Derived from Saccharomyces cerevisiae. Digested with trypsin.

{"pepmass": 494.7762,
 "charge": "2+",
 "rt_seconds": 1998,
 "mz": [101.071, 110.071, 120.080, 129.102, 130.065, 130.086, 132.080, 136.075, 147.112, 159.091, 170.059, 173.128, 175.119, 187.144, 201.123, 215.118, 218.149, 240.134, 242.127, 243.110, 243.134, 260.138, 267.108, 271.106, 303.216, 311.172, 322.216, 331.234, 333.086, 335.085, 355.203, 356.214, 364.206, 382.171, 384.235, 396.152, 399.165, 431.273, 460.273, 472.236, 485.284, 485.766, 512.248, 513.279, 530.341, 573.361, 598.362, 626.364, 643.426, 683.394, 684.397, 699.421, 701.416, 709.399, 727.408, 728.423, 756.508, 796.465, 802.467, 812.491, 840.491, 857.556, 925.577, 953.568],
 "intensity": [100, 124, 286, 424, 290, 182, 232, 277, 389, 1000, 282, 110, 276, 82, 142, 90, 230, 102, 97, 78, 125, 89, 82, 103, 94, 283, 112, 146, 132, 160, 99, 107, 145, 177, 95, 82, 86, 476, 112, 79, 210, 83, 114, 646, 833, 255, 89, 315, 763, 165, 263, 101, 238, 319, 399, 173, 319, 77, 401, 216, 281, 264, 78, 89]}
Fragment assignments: imm Q (101.071); y1-H2O+ (129.102); y1-NH3+ (130.086); y1+ (147.112); imm W (159.091); y2-NH3+ (201.123); y2+ (218.149); a2+ (260.138); y3+ (331.234); int(LEL) (356.214); b3-NH3+ (399.165); y4+ (460.273); int(TQLE) (472.236); prec-H2O++ (485.766); b4-NH3+ (512.248); y5+ (573.361); y6-NH3+ (684.397); y6+ (701.416); y7+ (802.467)
Sequences that fit:
- WTQLELAK | near certain
Modifications: none; Elemental formula: C46H73N11O13; Theoretical neutral mass: 987.5389 Da; Precursor mass error: -1.1 ppm; Cleavages seen: 7 of 7; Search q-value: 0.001; Measured neutral mass: 987.538 Da